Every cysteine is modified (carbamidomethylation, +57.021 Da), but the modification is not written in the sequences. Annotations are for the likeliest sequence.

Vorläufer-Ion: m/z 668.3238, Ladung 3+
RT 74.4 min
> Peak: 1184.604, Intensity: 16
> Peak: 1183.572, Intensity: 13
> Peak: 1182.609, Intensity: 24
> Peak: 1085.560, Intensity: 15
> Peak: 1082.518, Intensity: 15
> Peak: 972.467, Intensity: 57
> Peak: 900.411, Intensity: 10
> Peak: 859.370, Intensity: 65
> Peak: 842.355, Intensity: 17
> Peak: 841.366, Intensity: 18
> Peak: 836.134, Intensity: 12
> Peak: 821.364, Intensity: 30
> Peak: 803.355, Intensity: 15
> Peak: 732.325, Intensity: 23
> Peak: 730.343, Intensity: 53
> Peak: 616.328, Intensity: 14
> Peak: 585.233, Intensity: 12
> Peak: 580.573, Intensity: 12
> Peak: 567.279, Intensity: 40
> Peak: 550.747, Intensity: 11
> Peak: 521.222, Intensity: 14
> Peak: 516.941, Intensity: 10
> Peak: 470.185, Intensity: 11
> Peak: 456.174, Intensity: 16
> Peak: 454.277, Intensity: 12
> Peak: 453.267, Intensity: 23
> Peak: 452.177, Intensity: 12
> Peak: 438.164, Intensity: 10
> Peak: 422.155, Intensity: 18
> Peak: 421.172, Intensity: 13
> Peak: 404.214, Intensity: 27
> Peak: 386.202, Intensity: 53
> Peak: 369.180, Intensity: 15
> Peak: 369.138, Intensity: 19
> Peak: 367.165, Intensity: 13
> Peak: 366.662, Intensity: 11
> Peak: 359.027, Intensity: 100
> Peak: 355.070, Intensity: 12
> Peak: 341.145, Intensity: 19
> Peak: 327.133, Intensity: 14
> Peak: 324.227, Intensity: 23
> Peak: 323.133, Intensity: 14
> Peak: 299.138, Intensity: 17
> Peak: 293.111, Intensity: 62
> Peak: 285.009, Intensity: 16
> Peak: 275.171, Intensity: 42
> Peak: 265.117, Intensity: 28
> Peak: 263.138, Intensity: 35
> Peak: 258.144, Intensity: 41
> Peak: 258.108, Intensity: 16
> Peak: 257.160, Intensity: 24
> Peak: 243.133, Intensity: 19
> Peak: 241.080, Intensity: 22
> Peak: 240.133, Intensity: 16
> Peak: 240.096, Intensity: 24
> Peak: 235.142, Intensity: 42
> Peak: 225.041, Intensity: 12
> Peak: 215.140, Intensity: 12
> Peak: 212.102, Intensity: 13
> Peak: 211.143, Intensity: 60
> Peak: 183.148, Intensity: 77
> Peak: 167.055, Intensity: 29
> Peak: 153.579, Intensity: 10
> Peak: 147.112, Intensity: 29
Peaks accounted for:
147.112 y1
183.148 internal PL-CO
211.143 internal PL
215.140 internal IE-CO
235.142 a2
240.096 internal EQ-H2O
243.133 internal IE
257.160 y2-H2O
258.108 internal EQ
258.144 y2-NH3
263.138 b2
265.117 internal YE-CO
275.171 y2
293.111 internal YE
299.138 internal YY-CO
324.227 internal PLI
327.133 internal YY
386.202 y3-H2O
404.214 y3
421.172 internal YEQ
422.155 internal YEE
438.164 internal EYY-H2O
453.267 internal PLIE
456.174 internal EYY
521.222 b4
567.279 y4
730.343 y5
732.325 b6-H2O
803.355 b7-H2O
821.364 b7
841.366 y6-H2O
842.355 y6-NH3
859.370 y6
900.411 b8-H2O
972.467 y7
1085.560 y8
1182.609 y9
Top candidate: VYEEQTAPLIEYYEQK
How sure: very high, 99%
Elemental formula: C92H135N19O31
Monoisotopic mass: 2001.9571 Da
Bonds covered: 11 of 15
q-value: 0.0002
Protein: Adenylate kinase (adk, A0A0K2G9N7)
Location: 174-189
Protein's organism: Nitrospira moscoviensis
Precursor neutral mass: 2001.950 Da
Order taken from the database: V1-Y2, Q5-A7

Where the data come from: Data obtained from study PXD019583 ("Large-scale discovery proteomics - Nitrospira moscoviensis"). The sample derives from Nitrospira moscoviensis. The sample: run type: fraction series; strain: M-1; genome: NZ_CP011801.1; material: cells; medium: NOB mineral salts medium with nitrite; setting: membrane bioreactor, steady state; extract: soluble protein fraction, high pH reversed-phase fractionated; fraction: high pH fraction 3. The proteins were cleaved with trypsin. Spectrometer: Q Exactive.